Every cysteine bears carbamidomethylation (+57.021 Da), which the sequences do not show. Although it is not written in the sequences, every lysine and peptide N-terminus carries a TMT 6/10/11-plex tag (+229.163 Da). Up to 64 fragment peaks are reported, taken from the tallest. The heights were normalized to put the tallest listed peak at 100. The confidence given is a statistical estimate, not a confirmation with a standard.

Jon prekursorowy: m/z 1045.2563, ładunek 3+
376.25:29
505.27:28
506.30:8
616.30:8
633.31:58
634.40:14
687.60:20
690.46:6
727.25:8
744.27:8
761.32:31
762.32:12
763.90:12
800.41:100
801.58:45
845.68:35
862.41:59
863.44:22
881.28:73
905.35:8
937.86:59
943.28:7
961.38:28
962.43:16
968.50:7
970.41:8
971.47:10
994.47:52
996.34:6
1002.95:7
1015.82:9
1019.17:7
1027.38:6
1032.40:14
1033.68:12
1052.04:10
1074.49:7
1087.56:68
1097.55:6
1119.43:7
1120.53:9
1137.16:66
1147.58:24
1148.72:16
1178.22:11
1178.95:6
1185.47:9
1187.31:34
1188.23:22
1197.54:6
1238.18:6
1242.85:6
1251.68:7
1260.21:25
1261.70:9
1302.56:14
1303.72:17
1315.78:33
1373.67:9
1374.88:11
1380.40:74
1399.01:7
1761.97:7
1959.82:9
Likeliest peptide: SLSGLLPAQTSLEYALLDAVTQQEK
Conf.: 99%
Modified residues: only the fixed ones
Molecular formula: C134[13C]8H235N31[15N]2O45
Calculated mass: 3132.7324 Da
Error: +4.7 ppm
Explained intensity: 69%
Bonds covered: 16 of 24
From protein: NHL repeat-containing protein 2 (NHLRC2, Q8NBF2)
Residues: 10-34
Observed mass: 3132.747 Da
Order taken from the database: S1-L6, Q9-T10, S11-E13
Marked peaks: 800.41 b(6) | 881.28 b(15)++ | 1087.56 b(19)++ | 937.86 b(16)++ | 862.41 y(5) | 633.31 y(3) | 994.47 b(17)++ | 801.58 b(6) isotope | 845.68 b(14)++ | 1187.31 b(21)++ | 761.32 y(4) | 376.25 y(1) | 961.38 y(6) | 505.27 y(2) | 1147.58 y(8) | 863.44 y(5) isotope | 687.60 y(10)++ | 962.43 y(6) isotope | 1148.72 y(8) isotope | 1032.40 y(7) | 634.40 y(3) isotope | 762.32 y(4) isotope | 763.90 b(13)++ | 1178.22 b(21)-H2O++ | 1052.04 b(18)++ | 1373.67 y(10) | 744.27 y(4)-NH3 | 506.30 y(2) isotope | 616.30 y(3)-NH3 | 1251.68 b(22)++ | 1074.49 y(17)-H2O++ | 1119.43 y(18)++ | 968.50 b(8) | 1197.54 b(10) | 690.46 b(12)-H2O++

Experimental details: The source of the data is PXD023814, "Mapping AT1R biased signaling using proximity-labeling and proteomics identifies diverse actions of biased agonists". The sample was sourced from Homo sapiens. Experimental condition: material: cells (streptavidin-enriched proximity-labeled proteins); genotype: doxycycline-inducible AT1R-APEX overexpression; extract: biotin-streptavidin enrichment; method: TMT multiplexed labeling, Orbitrap. The protein sample was treated with trypsin for digestion. Tandem mass spectra were obtained by CID. Low-resolution MS/MS; allow 0.5 m/z on fragment masses.